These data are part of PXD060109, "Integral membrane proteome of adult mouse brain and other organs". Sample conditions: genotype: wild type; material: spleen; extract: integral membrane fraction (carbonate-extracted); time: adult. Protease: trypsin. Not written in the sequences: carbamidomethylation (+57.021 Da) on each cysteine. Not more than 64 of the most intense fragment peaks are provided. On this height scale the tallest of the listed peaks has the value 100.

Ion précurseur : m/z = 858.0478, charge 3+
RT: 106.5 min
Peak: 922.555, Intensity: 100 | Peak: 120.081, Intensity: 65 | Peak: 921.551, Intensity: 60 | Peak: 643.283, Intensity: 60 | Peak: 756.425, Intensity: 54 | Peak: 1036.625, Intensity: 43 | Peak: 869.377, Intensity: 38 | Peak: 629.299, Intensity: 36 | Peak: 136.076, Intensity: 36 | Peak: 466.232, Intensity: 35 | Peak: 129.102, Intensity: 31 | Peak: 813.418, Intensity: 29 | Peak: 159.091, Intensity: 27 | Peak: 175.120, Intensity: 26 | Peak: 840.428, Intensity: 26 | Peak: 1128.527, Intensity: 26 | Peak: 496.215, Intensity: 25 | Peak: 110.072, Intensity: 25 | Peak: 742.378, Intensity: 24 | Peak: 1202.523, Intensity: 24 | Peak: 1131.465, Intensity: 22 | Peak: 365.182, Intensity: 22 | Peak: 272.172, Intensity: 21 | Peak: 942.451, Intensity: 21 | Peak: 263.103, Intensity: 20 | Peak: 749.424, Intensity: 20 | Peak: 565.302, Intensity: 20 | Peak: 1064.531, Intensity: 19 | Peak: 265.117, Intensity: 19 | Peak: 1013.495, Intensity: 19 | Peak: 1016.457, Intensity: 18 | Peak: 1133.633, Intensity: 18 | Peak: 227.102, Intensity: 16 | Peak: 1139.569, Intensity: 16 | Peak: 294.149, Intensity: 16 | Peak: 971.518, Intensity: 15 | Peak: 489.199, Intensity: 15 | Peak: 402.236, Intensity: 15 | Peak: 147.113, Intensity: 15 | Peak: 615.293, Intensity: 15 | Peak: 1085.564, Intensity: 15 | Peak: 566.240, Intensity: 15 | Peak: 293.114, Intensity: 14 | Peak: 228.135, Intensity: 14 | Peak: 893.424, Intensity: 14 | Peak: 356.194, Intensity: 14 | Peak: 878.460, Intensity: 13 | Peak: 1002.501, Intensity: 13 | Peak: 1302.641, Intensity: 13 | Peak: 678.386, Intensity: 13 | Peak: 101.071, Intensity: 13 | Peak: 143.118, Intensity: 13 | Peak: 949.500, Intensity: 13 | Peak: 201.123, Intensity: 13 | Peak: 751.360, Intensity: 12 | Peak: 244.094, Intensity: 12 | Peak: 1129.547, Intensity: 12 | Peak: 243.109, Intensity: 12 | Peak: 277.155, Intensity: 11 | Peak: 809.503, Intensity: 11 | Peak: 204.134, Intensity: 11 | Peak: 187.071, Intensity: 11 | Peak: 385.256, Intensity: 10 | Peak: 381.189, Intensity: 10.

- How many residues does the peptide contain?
  It contains 23 residues.

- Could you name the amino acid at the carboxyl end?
  Lysine (K)

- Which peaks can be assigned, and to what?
    147.113 y1 +K
  294.149 y2 +M[Oxidation]
  365.182 y3 +A
  466.232 y4 +T
  629.299 y5 +Y
  742.378 y6 +L
  813.418 y7 +A
  942.451 y8 +E
  1013.495 y9 +A
  1128.527 y10 +D
  381.189 b4
  496.215 b5 +D
  643.283 b6 +F
  869.377 b8 +PE
  1016.457 b9 +F
  1131.465 b10 +D
  566.240 b10^2
  1202.523 b11 +A
  129.102 y1-H2O
  402.236 y4-CH4SO
  678.386 y6-CH4SO
  878.460 y8-CH4SO
  949.500 y9-CH4SO
  1064.531 y10-CH4SO
  489.199 int(DFPE)
  101.071 immonium Q
  110.072 immonium H
  120.081 immonium F
  136.076 immonium Y

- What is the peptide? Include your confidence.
  GSVHDFPEFDANQDAEALYTAM[Oxidation]K
Match confidence: 99%
Runners-up: none found

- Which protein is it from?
  Annexin A6 (Anxa6, P14824), residues 12 to 34; the same sequence is also encoded elsewhere (other genes: 1).

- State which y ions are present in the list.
  y1, y2, y3, y4, y5, y6, y7, y8, y9 and y10.

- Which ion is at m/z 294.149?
  mz=294.149; ion=y2; description=the last 2 residues (MK), charge 1+

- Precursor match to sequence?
  We calculate m/z 858.0481, so the error is -0.3 ppm.